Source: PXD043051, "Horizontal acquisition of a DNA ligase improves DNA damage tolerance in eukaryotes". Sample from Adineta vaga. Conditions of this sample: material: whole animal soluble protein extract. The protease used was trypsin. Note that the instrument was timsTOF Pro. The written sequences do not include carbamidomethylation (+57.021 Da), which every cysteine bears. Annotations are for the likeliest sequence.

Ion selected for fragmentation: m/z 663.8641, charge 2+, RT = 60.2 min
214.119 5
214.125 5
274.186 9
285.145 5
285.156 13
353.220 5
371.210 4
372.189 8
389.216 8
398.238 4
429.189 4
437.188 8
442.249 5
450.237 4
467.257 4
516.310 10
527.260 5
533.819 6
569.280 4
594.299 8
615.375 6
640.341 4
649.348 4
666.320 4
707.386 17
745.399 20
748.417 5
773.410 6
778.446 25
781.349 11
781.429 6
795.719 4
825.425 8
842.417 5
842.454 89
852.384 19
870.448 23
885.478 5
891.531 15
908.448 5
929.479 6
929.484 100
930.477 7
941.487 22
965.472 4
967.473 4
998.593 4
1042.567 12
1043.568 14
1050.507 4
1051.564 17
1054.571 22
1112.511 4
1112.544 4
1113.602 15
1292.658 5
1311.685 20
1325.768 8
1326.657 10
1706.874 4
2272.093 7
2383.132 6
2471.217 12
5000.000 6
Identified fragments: 929.484 y8+, 842.454 y7+, 745.399 y6+, 1113.602 y10+, 1043.568 y9+ isotope, 285.156 b3+, 1042.567 y9+, 274.186 y2+, 372.189 y3-NH3+, 389.216 y3+, 825.425 b8+, 214.119 b2+, 467.257 b5-H2O+, 398.238 b4+, 371.210 y3-H2O+
Best hit: VNAISPGWIDVR, very strong
Molecular formula: C60H95N17O17 | Mass error: +3.4 ppm | Share of listed intensity explained: 43% | Backbone bonds with an ion: 8 of 11 | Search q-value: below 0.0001 | Neutral mass: 1325.714 Da | Order taken from the database: V1-N2, G7-W8, V11-R12